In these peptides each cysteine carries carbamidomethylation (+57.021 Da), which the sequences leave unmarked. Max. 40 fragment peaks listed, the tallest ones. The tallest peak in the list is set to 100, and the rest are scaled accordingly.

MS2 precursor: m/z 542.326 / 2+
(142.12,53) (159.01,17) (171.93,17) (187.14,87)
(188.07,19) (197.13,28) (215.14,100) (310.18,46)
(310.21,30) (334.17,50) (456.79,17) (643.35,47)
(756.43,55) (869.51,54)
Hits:
1) ITLIGYIYK [99%]
Mods: none | Explained intensity: 80% | Observed mass: 1082.637 Da
Annotation: 310.18 -> y2, 643.35 -> y5, 756.43 -> y6, 869.51 -> y7, 215.14 -> b2, 197.13 -> b2-H2O, 310.21 -> b3-H2O, 187.14 -> a2, 334.17 -> internal-IGY

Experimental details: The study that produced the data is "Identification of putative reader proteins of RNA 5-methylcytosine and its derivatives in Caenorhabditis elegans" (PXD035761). Derived from Caenorhabditis elegans. The sample: material: whole worm lysate, RNA bait pulldown; time: gravid adult; medium: NGM plates with E. coli HB101. Peptides were produced with trypsin as the protease. The experiment used Q Exactive as its mass spectrometer. Fragments with a clear isotope pattern were recalculated as singly charged ions.